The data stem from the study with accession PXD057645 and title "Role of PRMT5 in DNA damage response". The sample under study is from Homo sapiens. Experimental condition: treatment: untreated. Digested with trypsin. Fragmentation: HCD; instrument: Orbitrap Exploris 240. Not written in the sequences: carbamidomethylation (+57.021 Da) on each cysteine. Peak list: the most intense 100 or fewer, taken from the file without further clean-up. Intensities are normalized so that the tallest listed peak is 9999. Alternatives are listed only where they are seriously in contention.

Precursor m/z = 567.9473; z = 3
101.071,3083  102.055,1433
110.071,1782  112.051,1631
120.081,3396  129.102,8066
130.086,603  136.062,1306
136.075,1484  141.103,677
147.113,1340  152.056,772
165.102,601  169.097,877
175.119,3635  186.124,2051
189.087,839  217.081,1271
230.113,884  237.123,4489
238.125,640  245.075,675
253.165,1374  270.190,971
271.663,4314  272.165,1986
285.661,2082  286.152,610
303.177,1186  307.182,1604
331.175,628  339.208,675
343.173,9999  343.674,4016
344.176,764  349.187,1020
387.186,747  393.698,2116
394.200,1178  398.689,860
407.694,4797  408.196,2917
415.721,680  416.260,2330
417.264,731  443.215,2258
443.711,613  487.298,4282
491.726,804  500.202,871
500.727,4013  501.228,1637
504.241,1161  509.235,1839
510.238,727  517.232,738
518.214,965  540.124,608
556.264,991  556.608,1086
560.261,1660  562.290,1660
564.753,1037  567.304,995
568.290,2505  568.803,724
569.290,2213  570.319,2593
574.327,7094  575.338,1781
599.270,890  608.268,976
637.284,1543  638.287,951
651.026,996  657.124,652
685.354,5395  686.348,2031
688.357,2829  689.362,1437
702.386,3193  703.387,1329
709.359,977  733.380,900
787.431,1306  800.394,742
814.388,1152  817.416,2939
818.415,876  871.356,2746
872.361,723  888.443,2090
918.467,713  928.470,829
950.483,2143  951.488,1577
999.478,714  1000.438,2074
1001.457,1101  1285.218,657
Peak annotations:
175.119,y1 +R
303.177,y2 +Q
416.260,y3 +L
487.298,y4 +A
574.327,y5 +S
702.386,y6 +Q
817.416,y7 +D
888.443,y8 +A
270.190,b2 +LR
570.319,b4 +YH
285.661,b4++
343.173,b5++ +D
814.388,b6 +E
407.694,b6++
443.215,b7++ +A
1000.438,b8 +D
500.727,b8++
564.753,b9++ +Q
608.268,b10++ +S
286.152,y2-NH3
685.354,y6-NH3
800.394,y7-NH3
999.478,y9-H2O
253.165,b2-NH3
398.689,b6-H2O++
491.726,b8-H2O++
599.270,b10-H2O++
217.081,int. DE-CO
245.075,int. DE
101.071,immonium Q
102.055,immonium E
110.071,immonium H
136.075,immonium Y
343.674,b5++ isotope
344.176,b5++ 2nd isotope
408.196,b6++ isotope
417.264,y3 isotope
501.228,b8++ isotope
703.387,y6 isotope
818.415,y7 isotope
Proposed sequence: LRYHDEADQSALQR (confidence 0.99)
PTMs: none
Formula: C71H112N24O25
Precursor mass error: -1.7 ppm
Matched intensity: 51%
Cleavages seen: 11 of 13
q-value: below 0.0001
Organism: Homo sapiens
Order taken from the database: L1-R2, Y3-H4